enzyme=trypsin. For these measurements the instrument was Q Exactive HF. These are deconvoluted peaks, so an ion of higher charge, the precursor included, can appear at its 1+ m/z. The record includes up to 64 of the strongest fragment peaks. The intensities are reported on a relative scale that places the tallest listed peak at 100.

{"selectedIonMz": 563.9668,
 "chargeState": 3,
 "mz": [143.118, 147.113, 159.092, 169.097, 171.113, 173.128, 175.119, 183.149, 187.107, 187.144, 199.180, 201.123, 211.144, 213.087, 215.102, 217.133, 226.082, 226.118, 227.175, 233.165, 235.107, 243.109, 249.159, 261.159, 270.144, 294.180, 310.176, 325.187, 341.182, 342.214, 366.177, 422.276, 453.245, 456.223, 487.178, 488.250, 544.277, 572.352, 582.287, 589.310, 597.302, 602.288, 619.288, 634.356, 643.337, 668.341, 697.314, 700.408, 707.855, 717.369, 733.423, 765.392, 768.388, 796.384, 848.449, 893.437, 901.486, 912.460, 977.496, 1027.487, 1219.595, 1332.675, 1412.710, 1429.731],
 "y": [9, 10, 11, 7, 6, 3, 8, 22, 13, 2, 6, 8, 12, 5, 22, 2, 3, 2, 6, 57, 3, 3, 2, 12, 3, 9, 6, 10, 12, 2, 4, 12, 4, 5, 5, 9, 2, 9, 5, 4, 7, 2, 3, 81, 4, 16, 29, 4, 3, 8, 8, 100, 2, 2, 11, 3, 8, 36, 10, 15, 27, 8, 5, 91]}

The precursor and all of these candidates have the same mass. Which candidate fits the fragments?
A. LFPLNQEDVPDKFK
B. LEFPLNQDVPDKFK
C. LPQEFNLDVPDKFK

Answer: A, LFPLNQEDVPDKFK. Matching b and y ions: 11 for A, 6 for B and 7 for C.

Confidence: confident
Interpreted peaks: [(147.113, "y(1)"), (294.180, "y(2)"), (422.276, "y(3)"), (634.356, "y(5)"), (733.423, "y(6)"), (848.449, "y(7)"), (977.496, "y(8)"), (1219.595, "y(10)"), (1332.675, "y(11)"), (1429.731, "y(12)"), (261.159, "b(2)"), (544.277, "y(9)-H2O++"), (1412.710, "y(12)-NH3"), (233.165, "a(2)"), (183.149, "int(PL-CO)"), (187.107, "int(DV-CO)"), (211.144, "int(PL)"), (213.087, "int(PD)"), (215.102, "int(DV)"), (243.109, "int(NQ)"), (325.187, "int(PLN)"), (341.182, "int(PDK)"), (453.245, "int(PLNQ)"), (487.178, "int(NQED)"), (488.250, "int(PDKF)"), (582.287, "int(PLNQE)"), (697.314, "int(PLNQED)")]